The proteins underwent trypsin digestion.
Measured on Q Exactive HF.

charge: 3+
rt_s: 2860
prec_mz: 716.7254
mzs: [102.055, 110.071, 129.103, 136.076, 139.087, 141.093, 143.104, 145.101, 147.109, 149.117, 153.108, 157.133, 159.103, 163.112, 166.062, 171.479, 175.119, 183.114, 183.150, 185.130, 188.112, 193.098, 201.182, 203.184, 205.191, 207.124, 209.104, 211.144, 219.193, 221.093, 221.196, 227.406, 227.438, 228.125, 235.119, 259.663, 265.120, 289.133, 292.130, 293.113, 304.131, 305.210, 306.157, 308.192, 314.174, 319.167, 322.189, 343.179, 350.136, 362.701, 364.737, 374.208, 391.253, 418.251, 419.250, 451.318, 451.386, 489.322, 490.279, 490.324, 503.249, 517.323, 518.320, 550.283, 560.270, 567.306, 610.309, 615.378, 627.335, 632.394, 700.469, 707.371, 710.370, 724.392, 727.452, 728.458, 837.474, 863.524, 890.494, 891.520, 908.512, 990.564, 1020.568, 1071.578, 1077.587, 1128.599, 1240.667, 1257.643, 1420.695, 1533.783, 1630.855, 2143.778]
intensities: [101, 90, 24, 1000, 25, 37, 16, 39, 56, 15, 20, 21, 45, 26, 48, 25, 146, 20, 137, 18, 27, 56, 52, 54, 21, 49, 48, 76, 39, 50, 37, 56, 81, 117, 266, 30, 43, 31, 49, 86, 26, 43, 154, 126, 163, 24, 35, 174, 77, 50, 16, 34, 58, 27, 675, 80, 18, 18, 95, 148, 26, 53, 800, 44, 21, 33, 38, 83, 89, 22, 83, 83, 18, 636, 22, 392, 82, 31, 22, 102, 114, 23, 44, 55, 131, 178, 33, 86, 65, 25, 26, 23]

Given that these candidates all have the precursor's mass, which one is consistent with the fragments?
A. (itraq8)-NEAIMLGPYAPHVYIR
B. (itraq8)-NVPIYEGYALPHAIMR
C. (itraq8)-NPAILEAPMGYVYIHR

Selected: B, (itraq8)-NVPIYEGYALPHAIMR. How many b and y ions match? 2 for A, 23 for B and 2 for C.

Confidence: almost certain, 99%
Assigned peaks:
y1 +R	175.12
y2 +M	306.16
y4 +AI	490.28
y5 +H	627.34
y5^2	314.17
y6 +P	724.39
y6^2	362.70
y7 +L	837.47
y8 +A	908.51
y9 +Y	1071.58
y10 +G	1128.60
y11 +E	1257.64
y12 +Y	1420.70
y13 +I	1533.78
y14 +P	1630.86
b1 +(itraq8)-N	419.25
b2 +V	518.32
b3 +P	615.38
b4 +I	728.46
b5 +Y	891.52
b6 +E	1020.57
b7 +G	1077.59
b8 +Y	1240.67
y2-17	289.13
y5-17	610.31
y6-17	707.37
a2	490.32
a4	700.47
a5	863.52
int AL-28	157.13
int PI-28	183.15
int AL	185.13
int GY-28	193.10
int PH-28	207.12
int HA	209.10
int PI	211.14
int GY	221.09
int PH	235.12
int YE-28	265.12
int GYA	292.13
int YE	293.11
int HAI	322.19
int YEG	350.14
int PIY	374.21
int PIYE	503.25
int PHAIM	550.28
int PIYEG	560.27
immonium E	102.06
immonium H	110.07
immonium Y	136.08
intact tag	305.21